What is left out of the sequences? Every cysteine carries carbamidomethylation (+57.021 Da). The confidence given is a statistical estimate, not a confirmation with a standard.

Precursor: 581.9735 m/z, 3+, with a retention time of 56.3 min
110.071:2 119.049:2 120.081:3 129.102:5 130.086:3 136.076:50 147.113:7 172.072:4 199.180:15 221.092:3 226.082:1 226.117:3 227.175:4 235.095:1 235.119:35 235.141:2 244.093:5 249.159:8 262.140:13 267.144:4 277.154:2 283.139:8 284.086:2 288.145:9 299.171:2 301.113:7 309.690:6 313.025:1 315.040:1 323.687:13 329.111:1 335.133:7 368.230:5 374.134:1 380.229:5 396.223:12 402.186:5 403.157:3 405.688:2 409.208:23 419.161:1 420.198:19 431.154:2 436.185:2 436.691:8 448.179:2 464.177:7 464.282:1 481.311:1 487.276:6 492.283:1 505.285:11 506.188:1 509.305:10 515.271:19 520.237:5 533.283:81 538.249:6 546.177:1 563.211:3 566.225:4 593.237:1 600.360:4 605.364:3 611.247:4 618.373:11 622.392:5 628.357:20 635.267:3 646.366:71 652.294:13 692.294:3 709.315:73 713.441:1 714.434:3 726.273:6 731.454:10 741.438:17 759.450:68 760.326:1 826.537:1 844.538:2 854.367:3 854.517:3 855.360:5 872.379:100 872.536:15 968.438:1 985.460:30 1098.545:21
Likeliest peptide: HPANLILIYGNEFDK [0.99]
PTMs: none
Elemental formula: C81H122N20O23
Share of listed intensity explained: 92%
Protein match: Interleukin-20 receptor subunit alpha (IL20RA, Q9UHF4)
Position in protein: 284-298
Protein's organism: Homo sapiens
Precursor neutral mass: 1742.899 Da
Residues whose order the peaks leave open: H1-P2, A3-N4
Assigned peaks: 147.113 = y1 +K | 262.140 = y2 +D | 409.208 = y3 +F | 538.249 = y4 +E | 652.294 = y5 +N | 709.315 = y6 +G | 872.379 = y7 +Y | 436.691 = y7++ | 985.460 = y8 +I | 1098.545 = y9 +L | 235.119 = b2 +HP | 420.198 = b4 +AN | 533.283 = b5 +L | 267.144 = b5++ | 646.366 = b6 +I | 323.687 = b6++ | 759.450 = b7 +L | 380.229 = b7++ | 872.536 = b8 +I | 129.102 = y1-H2O | 130.086 = y1-NH3 | 520.237 = y4-H2O | 635.267 = y5-NH3 | 692.294 = y6-NH3 | 854.367 = y7-H2O | 968.438 = y8-NH3 | 288.145 = b3-H2O | 402.186 = b4-H2O | 515.271 = b5-H2O | 628.357 = b6-H2O | 741.438 = b7-H2O | 854.517 = b8-H2O | 505.285 = a5 | 618.373 = a6 | 731.454 = a7 | 844.538 = a8 | 172.072 = internal GN | 199.180 = internal LI-CO | 221.092 = internal YG | 226.082 = internal NE-H2O | 227.175 = internal LI | 244.093 = internal NE | 249.159 = internal IY-CO | 277.154 = internal IY | 283.139 = internal PAN | 299.171 = internal ANL | 301.113 = internal GNE | 335.133 = internal YGN | 396.223 = internal PANL | 448.179 = internal GNEF | 464.177 = internal YGNE | 506.188 = internal NEFD | 509.305 = internal PANLI | 622.392 = internal PANLIL | 110.071 = H immonium | 120.081 = F immonium | 136.076 = Y immonium

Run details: Sample from Homo sapiens. Proteins were cut into peptides with trypsin. The fragmentation method was HCD.